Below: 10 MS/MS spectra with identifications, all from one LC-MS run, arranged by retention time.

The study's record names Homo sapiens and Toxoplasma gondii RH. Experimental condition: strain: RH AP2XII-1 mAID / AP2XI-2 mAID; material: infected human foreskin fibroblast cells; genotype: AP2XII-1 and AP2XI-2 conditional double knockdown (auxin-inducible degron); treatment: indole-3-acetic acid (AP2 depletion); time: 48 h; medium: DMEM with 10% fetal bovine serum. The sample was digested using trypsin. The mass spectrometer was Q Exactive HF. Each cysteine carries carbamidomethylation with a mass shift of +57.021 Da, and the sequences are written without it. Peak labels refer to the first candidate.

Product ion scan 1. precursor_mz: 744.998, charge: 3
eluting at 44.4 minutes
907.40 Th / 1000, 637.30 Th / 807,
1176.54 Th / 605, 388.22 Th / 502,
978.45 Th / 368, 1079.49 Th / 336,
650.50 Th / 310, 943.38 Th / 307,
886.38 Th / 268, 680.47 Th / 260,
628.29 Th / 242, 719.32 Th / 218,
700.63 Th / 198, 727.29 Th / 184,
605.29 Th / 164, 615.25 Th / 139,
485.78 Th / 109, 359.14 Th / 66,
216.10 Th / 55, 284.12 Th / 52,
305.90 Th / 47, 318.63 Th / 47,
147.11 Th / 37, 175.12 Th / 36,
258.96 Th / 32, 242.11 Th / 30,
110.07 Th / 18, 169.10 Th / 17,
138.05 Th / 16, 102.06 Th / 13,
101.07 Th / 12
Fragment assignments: y1 +K = 147.11 | y4 +PGS = 388.22 | y7 +DSE = 719.32 | y9 +ST = 907.40 | y10 +A = 978.45 | y11 +T = 1079.49 | y12 +P = 1176.54 | y13^2 +P = 637.30 | b2 +TN = 216.10 | y13-18^2 = 628.29 | b10-17 = 943.38 | PGS internal = 242.11 | PEG internal = 284.12 | immonium E = 102.06
Proposed peptide: TNPEGASESSPPTASTDSEPGSK
Match probability: 0.90
Formula: C89H141N25O42; Matched intensity: 70%; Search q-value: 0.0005

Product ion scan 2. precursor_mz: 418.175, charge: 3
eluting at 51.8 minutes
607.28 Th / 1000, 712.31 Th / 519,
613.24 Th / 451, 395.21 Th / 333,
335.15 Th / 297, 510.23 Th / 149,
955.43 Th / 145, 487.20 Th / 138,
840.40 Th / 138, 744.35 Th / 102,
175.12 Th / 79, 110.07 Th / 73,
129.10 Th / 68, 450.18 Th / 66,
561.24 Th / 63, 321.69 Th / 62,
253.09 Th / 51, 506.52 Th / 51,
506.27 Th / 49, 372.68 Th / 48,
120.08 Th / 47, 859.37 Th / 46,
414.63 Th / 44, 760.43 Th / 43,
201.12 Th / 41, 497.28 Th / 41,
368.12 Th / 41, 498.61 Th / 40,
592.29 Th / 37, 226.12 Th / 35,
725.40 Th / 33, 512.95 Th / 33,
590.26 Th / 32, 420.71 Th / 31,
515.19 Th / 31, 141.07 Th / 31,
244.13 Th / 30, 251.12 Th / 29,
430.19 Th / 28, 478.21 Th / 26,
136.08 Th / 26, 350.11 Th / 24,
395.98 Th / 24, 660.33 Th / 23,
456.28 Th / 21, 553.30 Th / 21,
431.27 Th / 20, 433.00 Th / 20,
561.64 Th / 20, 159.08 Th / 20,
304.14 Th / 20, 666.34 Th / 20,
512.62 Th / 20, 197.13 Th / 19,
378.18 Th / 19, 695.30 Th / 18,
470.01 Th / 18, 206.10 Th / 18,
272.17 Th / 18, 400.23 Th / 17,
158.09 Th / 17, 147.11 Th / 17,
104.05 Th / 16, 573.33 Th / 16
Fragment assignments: y1 +R = 175.12 | y3 +YG = 395.21 | y4 +D = 510.23 | y5 +P = 607.28 | y5^2 = 304.14 | y6 +H = 744.35 | y6^2 = 372.68 | y7 +D = 859.37 | y7^2 = 430.19 | y9^2 +FD = 561.24 | y1-17 = 158.09 | y3-17 = 378.18 | y5-17 = 590.26 | a2 = 251.12 | DH internal = 253.09 | DDH internal = 368.12 | FDDH internal = 515.19 | immonium M = 104.05 | immonium H = 110.07 | immonium F = 120.08 | immonium Y = 136.08
Proposed peptide: MFDDHPDYGR
Match probability: 0.99
Formula: C54H73N15O18S; Matched intensity: 44%; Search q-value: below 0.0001
Likely interfering peptide: ADLDKVYDCR/3 at m/z 418.87, with y2 = 335.15 | y3 = 450.18 | y4 = 613.24 | y5 = 712.31 | y6 = 840.40 | y7 = 955.43

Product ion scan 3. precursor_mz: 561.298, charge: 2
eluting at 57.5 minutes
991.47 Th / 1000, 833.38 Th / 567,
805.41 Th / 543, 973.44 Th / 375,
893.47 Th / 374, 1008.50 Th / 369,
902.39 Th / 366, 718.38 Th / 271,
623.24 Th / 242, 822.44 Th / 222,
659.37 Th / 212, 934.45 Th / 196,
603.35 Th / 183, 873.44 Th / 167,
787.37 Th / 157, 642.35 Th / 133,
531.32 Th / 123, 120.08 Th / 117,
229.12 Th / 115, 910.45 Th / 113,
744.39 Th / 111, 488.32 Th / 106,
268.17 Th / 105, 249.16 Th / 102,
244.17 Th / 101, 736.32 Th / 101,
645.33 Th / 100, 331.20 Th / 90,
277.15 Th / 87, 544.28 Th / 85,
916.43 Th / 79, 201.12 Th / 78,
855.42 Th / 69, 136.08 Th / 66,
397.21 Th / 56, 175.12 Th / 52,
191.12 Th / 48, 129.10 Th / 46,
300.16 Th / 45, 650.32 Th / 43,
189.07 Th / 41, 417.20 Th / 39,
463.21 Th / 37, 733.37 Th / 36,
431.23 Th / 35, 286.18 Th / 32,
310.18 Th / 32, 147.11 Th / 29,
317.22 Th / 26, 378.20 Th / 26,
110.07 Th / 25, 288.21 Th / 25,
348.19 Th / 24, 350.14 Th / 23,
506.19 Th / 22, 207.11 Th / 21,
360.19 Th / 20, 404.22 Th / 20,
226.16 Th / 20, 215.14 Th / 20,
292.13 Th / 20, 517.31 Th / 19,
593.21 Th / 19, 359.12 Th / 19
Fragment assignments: y1 +K = 147.11 | y2 +P = 244.17 | y3 +S = 331.20 | y5 +SL = 531.32 | y6 +Q = 659.37 | y7 +Y = 822.44 | y8 +A = 893.47 | y9 +D = 1008.50 | b2 +LD = 229.12 | b3 +A = 300.16 | y1-18 = 129.10 | y2-18 = 226.16 | y6-17 = 642.35 | y7-17 = 805.41 | y9-17 = 991.47 | a2 = 201.12 | YQ internal = 292.13 | immonium Y = 136.08
Proposed peptide: LDAYQSLSPK
Match probability: 0.99
Formula: C50H80N12O17; Matched intensity: 45%; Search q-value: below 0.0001

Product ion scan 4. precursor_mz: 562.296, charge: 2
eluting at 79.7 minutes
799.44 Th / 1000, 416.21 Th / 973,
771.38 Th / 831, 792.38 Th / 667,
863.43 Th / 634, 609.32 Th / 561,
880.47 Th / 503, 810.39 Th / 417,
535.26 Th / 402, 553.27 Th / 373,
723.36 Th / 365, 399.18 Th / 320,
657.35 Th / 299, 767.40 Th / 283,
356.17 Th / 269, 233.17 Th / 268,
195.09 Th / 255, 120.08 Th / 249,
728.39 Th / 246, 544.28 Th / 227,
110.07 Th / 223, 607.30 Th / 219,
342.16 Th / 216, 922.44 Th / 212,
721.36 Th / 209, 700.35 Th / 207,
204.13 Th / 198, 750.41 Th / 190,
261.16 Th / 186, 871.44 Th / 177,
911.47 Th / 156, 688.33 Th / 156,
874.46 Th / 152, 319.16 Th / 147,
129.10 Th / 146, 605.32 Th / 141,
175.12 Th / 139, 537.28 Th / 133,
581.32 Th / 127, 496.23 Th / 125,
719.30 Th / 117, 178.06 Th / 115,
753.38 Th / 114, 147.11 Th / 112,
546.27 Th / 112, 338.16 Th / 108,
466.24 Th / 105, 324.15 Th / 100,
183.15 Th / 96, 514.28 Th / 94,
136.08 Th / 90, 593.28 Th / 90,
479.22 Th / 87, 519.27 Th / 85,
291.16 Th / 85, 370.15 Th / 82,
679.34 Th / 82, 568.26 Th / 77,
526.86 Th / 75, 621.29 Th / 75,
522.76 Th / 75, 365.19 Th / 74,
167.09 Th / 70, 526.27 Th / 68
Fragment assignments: y1 +K = 147.11 | y3 +AM(+15.99) = 365.19 | y4 +N = 479.22 | y6 +LE = 721.36 | y7 +A = 792.38 | y8 +A = 863.43 | b2 +LF = 261.16 | y1-18 = 129.10 | y5-64 = 544.28 | y7-64 = 728.39 | y8-64 = 799.44 | a2 = 233.17 | immonium F = 120.08
Proposed peptide: LFAALENAM(+15.99)K
Match probability: 0.99
Formula: C50H82N12O15S; Matched intensity: 28%; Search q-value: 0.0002

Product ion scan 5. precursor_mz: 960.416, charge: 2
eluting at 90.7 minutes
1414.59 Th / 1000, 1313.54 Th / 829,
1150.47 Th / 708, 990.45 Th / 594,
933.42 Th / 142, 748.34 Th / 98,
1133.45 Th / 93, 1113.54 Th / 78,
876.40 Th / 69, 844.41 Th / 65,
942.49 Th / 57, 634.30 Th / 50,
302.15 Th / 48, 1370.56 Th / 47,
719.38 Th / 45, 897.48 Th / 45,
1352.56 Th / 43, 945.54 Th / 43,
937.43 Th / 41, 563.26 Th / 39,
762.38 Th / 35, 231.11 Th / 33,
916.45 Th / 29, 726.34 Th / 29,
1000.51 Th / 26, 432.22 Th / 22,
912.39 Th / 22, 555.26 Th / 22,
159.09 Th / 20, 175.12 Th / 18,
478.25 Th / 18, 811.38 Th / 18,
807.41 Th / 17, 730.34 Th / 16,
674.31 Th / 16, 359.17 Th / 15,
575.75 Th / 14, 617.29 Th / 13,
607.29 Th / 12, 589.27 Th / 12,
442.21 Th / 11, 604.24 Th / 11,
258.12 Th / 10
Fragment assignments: y1 +R = 175.12 | y3 +QE = 432.22 | y4 +M = 563.26 | y5 +A = 634.30 | y6 +N = 748.34 | y7 +Q = 876.40 | y8 +G = 933.42 | y9 +G = 990.45 | y10 +C = 1150.47 | y10^2 = 575.75 | y11 +Y = 1313.54 | y12 +T = 1414.59 | b5 = 607.29 | y10-17 = 1133.45 | b2-18 = 231.11 | b3-18 = 302.15 | b5-18 = 589.27 | AW internal = 258.12 | TAW internal = 359.17 | immonium W = 159.09
Proposed peptide: FTAWTYCGGQNAMQER
Match probability: 0.99
Formula: C82H118N24O26S2; Matched intensity: 84%; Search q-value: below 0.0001

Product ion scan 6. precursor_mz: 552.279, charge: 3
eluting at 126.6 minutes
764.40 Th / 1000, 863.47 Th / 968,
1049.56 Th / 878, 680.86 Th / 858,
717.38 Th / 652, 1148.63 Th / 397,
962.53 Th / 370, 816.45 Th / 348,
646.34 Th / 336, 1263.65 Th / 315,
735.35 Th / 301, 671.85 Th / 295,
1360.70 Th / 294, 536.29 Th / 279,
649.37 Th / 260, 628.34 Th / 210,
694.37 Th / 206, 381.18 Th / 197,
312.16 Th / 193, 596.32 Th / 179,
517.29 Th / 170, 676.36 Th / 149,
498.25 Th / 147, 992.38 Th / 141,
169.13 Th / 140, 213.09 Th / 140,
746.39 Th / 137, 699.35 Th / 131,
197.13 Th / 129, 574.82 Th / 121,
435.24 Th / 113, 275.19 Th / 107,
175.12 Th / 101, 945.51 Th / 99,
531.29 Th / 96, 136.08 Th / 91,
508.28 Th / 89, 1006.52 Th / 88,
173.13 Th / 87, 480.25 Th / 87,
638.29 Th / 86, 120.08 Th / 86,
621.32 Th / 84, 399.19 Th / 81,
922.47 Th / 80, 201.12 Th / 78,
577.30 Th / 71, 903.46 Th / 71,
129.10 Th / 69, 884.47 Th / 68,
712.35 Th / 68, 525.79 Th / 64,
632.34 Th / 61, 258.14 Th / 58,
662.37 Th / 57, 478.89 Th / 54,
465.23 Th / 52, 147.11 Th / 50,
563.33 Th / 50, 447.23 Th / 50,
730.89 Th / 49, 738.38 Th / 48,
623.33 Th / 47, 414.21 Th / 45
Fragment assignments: y1 +K = 147.11 | y4 +ELQ = 517.29 | y5 +E = 646.34 | y6 +A = 717.38 | y7 +V = 816.45 | y8 +E = 945.51 | b2 +SL = 201.12 | b4 +YT = 465.23 | y1-18 = 129.10 | y2-17 = 258.14 | y5-18 = 628.34 | a2 = 173.13 | immonium Y = 136.08
Proposed peptide: SLYTSSAEVAEELQK
Match probability: 0.99
Formula: C71H115N17O28; Matched intensity: 19%; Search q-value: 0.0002

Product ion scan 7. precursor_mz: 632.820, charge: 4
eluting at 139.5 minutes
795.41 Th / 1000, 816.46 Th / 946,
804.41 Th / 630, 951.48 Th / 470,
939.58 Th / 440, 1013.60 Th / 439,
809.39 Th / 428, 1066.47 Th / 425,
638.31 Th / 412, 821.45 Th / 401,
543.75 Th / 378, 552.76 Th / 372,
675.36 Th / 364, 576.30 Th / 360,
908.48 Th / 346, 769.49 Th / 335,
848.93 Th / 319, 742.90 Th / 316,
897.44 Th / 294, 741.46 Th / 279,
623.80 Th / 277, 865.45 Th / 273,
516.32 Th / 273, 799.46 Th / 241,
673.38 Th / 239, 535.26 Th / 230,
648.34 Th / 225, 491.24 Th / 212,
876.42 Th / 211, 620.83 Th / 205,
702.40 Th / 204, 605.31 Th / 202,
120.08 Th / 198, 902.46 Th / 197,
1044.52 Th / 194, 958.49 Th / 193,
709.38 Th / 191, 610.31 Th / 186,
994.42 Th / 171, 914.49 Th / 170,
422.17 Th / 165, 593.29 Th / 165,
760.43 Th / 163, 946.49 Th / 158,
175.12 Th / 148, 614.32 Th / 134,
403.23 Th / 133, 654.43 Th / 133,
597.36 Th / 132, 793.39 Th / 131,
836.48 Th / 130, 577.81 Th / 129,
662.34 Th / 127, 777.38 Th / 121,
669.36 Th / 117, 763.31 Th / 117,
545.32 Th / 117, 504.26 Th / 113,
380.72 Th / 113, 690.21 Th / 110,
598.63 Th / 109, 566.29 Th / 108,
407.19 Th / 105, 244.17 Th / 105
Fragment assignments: y1 +R = 175.12 | y7^2 = 403.23 | y11^2 = 620.83 | y12^2 +P = 669.36 | y13^2 +F = 742.90 | y15^2 +PD = 848.93 | y15^3 = 566.29 | y16^2 +P = 897.44 | y16^3 = 598.63 | b5 = 638.31 | y6-64 = 654.43 | y7-64 = 741.46 | y16-64^2 = 865.45 | a5 = 610.31 | immonium F = 120.08
Proposed peptide: FPQQHPPPDFPSPNHSLM(+15.99)AVLR
Match probability: 0.90
Formula: C115H170N32O31S; Matched intensity: 20%; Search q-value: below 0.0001
Likely interfering peptide: HLVGVDSLIGPETQIGEK/3 at m/z 631.34, with y6 = 675.36 | y7 = 804.41 | b8 = 821.45 | y9 = 958.49

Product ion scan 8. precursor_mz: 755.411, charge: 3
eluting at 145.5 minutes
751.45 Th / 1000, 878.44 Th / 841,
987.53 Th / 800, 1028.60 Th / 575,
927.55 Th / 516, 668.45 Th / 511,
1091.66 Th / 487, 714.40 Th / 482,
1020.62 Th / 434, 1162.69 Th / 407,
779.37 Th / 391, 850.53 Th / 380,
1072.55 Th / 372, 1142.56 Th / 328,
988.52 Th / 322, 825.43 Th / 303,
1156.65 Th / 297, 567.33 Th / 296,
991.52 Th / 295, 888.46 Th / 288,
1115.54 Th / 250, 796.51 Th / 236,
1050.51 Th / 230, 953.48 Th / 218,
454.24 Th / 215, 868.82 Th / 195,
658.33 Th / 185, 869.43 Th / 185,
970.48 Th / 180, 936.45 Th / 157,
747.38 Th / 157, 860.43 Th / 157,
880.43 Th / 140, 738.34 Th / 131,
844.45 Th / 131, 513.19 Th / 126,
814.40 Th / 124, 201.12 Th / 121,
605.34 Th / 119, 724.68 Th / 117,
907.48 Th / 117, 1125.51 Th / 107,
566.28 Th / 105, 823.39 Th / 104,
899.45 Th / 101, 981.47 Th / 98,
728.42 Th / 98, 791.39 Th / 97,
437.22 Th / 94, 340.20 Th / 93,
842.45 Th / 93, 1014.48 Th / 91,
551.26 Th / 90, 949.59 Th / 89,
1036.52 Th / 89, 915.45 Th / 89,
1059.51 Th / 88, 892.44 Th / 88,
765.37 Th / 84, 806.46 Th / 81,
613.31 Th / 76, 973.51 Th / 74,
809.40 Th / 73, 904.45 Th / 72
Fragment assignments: y6 = 751.45 | y7 +V = 850.53 | y8 +V = 949.59 | y9 +A = 1020.62 | y10 +A = 1091.66 | y11 +A = 1162.69
Proposed peptide: GLVSIGEEESTAAAVVPHELKK
Match probability: 0.90
Formula: C99H166N26O34; Matched intensity: 19%; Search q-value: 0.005

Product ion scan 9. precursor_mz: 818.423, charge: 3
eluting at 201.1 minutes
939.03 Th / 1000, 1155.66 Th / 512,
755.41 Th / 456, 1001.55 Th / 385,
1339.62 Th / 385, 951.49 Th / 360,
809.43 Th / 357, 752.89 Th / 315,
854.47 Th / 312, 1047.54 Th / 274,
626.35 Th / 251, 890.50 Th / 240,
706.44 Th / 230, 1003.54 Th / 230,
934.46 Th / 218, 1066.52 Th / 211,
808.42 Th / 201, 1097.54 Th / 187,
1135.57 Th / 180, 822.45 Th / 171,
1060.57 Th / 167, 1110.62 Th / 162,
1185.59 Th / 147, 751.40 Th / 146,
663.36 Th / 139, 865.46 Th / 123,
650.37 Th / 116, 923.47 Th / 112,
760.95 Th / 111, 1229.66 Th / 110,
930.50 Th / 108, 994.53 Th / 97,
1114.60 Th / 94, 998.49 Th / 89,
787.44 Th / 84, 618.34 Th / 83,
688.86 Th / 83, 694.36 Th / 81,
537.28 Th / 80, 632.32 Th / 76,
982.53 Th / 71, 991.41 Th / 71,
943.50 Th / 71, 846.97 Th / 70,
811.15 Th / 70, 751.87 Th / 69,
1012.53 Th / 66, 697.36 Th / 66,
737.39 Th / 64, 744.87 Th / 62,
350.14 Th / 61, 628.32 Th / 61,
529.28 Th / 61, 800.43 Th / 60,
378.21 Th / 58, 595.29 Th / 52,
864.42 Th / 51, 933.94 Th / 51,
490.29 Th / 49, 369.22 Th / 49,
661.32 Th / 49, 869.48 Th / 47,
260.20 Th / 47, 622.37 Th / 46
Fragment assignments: y2 +IK = 260.20 | y4 +TE = 490.29 | y5 +Q = 618.34 | y6 +H = 755.41 | y6^2 = 378.21 | y7 +V = 854.47 | y8 +F = 1001.55 | y10 +DL = 1229.66 | y12^2 +GT = 694.36 | y13^2 +D = 751.87 | b5 = 537.28 | b6 +I = 650.37 | b8 +TA = 822.45 | b9 +E = 951.49 | b10 +D = 1066.52 | b13 +GTD = 1339.62 | b20^2 = 1097.54 | y6-18 = 737.39 | b9-17 = 934.46 | b13-18^2 = 661.32 | a6 = 622.37
Proposed peptide: KGFGFITAEDGTDLFVHQTEIK
Match probability: 0.99
Formula: C112H169N27O35; Matched intensity: 35%; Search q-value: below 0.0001

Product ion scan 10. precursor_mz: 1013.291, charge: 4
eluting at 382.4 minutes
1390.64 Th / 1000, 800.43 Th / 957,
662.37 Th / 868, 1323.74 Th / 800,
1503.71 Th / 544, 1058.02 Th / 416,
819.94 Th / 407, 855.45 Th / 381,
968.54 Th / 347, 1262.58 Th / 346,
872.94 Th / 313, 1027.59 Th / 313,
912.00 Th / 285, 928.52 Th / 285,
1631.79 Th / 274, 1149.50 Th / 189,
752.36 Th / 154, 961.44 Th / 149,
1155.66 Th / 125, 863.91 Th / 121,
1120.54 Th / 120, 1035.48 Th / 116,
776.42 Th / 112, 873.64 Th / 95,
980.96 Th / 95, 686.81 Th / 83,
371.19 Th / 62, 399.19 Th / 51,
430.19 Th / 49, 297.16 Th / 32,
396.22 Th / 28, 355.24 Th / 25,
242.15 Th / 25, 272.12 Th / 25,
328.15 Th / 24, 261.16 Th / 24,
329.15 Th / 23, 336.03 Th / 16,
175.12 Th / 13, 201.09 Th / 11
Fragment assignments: y1 +R = 175.12 | y7 = 800.43 | y8 +K = 928.52 | y9 +V = 1027.59 | y10 +Q = 1155.66 | y12 +PA = 1323.74 | y12^2 = 662.37 | y14^2 +LD = 776.42 | y15^2 +S = 819.94 | y16^2 +A = 855.45 | y17^2 +L = 912.00 | y18^2 +L = 968.54 | b2 +(+42.01)-SA = 201.09 | b3 +A = 272.12 | b4 +G = 329.15 | b5 +T = 430.19 | b12 = 1149.50 | b13 +L = 1262.58 | b14 +Q = 1390.64 | b15 +L = 1503.71 | b15^2 = 752.36 | b16 +Q = 1631.79 | b17^2 +L = 872.94 | b20^2 +EQL = 1058.02 | b14-18^2 = 686.81 | LQ internal = 242.15 | PAQ internal = 297.16 | LQL internal = 355.24 | QLE internal = 371.19 | PAQV internal = 396.22
Proposed peptide: (+42.01)-SAAGTPHPAMADLQLQLEQLLLASLDPAQVKPASEQLR
Match probability: 0.99
Formula: C177H293N49O57S; Matched intensity: 91%; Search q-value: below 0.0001